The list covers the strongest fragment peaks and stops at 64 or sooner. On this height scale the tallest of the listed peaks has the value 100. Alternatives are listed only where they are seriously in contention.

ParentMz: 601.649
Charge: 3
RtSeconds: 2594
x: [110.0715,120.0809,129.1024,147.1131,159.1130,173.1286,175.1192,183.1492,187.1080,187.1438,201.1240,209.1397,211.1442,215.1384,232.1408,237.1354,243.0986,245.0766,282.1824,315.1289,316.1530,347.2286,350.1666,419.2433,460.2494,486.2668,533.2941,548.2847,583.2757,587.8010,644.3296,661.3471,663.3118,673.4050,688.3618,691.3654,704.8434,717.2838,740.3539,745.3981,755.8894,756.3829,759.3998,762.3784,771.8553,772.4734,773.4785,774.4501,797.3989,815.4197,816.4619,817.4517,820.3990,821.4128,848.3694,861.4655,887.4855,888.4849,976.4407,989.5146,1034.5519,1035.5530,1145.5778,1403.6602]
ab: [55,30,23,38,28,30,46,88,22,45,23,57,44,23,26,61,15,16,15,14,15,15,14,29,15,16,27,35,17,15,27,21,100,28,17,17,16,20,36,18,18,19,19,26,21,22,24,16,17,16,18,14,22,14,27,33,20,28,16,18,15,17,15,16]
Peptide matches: {"IPIAATFIQHEC[Carbamidomethyl]FQK": "90%"}
Mods: carbamidomethylation on C12; Calculated mass: 1801.9185 Da; Share of listed intensity explained: 27%; Species: Bos taurus
Identified fragments: 147.1131 y1; 848.3694 y6; 976.4407 y7; 704.8434 y11²⁺; 740.3539 y12²⁺; 211.1442 b2; 129.1024 y1-H2O; 755.8894 b13-H2O²⁺; 756.3829 b13-NH3²⁺; 820.3990 b14-NH3²⁺; 183.1492 a2; 282.1824 internal-PIA; 110.0715 imm H; 120.0809 imm F

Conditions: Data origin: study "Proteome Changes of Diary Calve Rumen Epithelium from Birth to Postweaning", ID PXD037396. The sample under study is from Bos taurus. Sample details: strain: Holstein; material: rumen epithelium. Proteins were cut into peptides with trypsin. Which instrument and fragmentation? Q Exactive HF and HCD.